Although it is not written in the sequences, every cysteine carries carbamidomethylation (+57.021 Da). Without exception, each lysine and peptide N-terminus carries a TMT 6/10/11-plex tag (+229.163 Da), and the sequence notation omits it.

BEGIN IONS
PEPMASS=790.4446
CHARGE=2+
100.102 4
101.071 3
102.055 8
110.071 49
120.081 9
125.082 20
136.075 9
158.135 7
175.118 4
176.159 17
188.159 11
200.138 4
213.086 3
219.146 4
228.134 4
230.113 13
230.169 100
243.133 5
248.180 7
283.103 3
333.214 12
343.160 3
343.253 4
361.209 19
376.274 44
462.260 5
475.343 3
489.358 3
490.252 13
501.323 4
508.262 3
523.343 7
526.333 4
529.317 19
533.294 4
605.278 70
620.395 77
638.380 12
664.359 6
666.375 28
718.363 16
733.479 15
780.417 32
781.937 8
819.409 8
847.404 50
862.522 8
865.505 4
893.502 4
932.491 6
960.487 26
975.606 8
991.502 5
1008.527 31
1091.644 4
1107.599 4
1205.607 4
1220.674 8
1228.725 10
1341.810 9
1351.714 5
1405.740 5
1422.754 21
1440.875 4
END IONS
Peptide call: MEDIELPFK (prob. 0.99)
PTMs: only the fixed ones
Elemental formula: C67[13C]8H120N12[15N]2O20S
Theoretical neutral mass: 1578.8733 Da
Precursor mass error: +0.8 ppm
Matched intensity: 55%
Bonds covered: 8 of 8
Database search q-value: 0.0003
Neutral mass: 1578.875 Da
Order taken from the database: none
Fragment matches: E immonium at 102.055, F immonium at 120.081, whole tag at 230.169, int(IE) at 243.133, a1 at 333.214, b1 at 361.209, y1 at 376.274, a2 at 462.260, b2 at 490.252, y2 at 523.343, b3 at 605.278, y3 at 620.395, b4 at 718.363, y4 at 733.479, a5 at 819.409, b5 at 847.404, y5 at 862.522, a6 at 932.491, b6 at 960.487, y6 at 975.606

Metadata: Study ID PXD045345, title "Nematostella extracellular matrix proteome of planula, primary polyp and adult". Sample organism: Nematostella vectensis. Recorded for this sample: material: decellularized mesoglea (extracellular matrix). For digestion, trypsin was used. The spectra were recorded on Q Exactive.